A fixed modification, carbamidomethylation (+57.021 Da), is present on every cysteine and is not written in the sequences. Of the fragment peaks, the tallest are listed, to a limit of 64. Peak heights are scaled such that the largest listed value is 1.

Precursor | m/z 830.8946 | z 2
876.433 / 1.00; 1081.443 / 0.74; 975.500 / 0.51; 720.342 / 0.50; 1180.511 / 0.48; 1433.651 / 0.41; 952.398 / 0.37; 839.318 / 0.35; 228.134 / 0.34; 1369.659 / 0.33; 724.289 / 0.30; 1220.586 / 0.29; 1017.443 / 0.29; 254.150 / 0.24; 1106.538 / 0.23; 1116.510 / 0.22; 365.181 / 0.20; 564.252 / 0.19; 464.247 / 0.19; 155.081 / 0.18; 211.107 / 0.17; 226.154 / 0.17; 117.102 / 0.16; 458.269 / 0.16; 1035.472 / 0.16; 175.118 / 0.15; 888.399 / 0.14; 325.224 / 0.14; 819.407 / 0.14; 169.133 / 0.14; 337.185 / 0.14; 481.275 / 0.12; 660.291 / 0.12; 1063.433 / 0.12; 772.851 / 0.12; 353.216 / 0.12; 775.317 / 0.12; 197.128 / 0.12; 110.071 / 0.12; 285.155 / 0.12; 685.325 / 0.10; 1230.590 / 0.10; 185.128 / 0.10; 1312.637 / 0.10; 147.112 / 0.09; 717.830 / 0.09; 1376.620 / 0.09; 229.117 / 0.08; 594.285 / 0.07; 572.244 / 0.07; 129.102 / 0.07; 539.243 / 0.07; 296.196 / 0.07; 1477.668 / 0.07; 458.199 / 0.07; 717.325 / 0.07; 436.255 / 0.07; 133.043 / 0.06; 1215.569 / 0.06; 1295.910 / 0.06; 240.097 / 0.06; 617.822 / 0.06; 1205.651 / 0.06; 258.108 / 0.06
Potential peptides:
1. VQGPVVELDGDEM[+15.9949]TR [0.99]
PTMs: oxidation on M13
Chemical formula: C68H113N19O27S
Share of listed intensity explained: 52%
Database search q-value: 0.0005
Ions assigned:
876.433 / 1.00 = n/a; 1081.443 / 0.74 = y9; 975.500 / 0.51 = n/a; 720.342 / 0.50 = n/a; 1180.511 / 0.48 = y10; 1433.651 / 0.41 = y13; 952.398 / 0.37 = y8; 839.318 / 0.35 = y7; 228.134 / 0.34 = b2; 1369.659 / 0.33 = y13-CH4SO; 724.289 / 0.30 = y6; 1220.586 / 0.29 = n/a; 1017.443 / 0.29 = y9-CH4SO; 254.150 / 0.24 = internal-GPV; 1106.538 / 0.23 = n/a; 1116.510 / 0.22 = y10-CH4SO; 365.181 / 0.20 = b4-NH3; 564.252 / 0.19 = n/a; 464.247 / 0.19 = b5-NH3; 155.081 / 0.18 = n/a; 211.107 / 0.17 = b2-NH3; 226.154 / 0.17 = n/a; 117.102 / 0.16 = n/a; 458.269 / 0.16 = n/a; 1035.472 / 0.16 = n/a; 175.118 / 0.15 = y1; 888.399 / 0.14 = y8-CH4SO; 325.224 / 0.14 = n/a; 819.407 / 0.14 = n/a; 169.133 / 0.14 = n/a; 337.185 / 0.14 = n/a; 481.275 / 0.12 = b5; 660.291 / 0.12 = y6-CH4SO; 1063.433 / 0.12 = y9-H2O; 772.851 / 0.12 = y14-NH3++; 353.216 / 0.12 = internal-GPVV; 775.317 / 0.12 = y7-CH4SO; 197.128 / 0.12 = n/a; 110.071 / 0.12 = n/a; 285.155 / 0.12 = b3; 685.325 / 0.10 = n/a; 1230.590 / 0.10 = n/a; 185.128 / 0.10 = n/a; 1312.637 / 0.10 = y12-CH4SO; 147.112 / 0.09 = n/a; 717.830 / 0.09 = y13++ isotope; 1376.620 / 0.09 = y12; 229.117 / 0.08 = n/a; 594.285 / 0.07 = n/a; 572.244 / 0.07 = n/a; 129.102 / 0.07 = n/a; 539.243 / 0.07 = n/a; 296.196 / 0.07 = internal-PVV; 1477.668 / 0.07 = n/a; 458.199 / 0.07 = n/a; 717.325 / 0.07 = y13++; 436.255 / 0.07 = n/a; 133.043 / 0.06 = n/a; 1215.569 / 0.06 = n/a; 1295.910 / 0.06 = n/a; 240.097 / 0.06 = n/a; 617.822 / 0.06 = n/a; 1205.651 / 0.06 = n/a; 258.108 / 0.06 = n/a

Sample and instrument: Species sampled: Actinia fragacea. Recorded for this sample: material: nematocysts; extract: SDT buffer protein extract, trypsin digest. The proteins were cleaved with trypsin. Spectrometer: Q Exactive HF.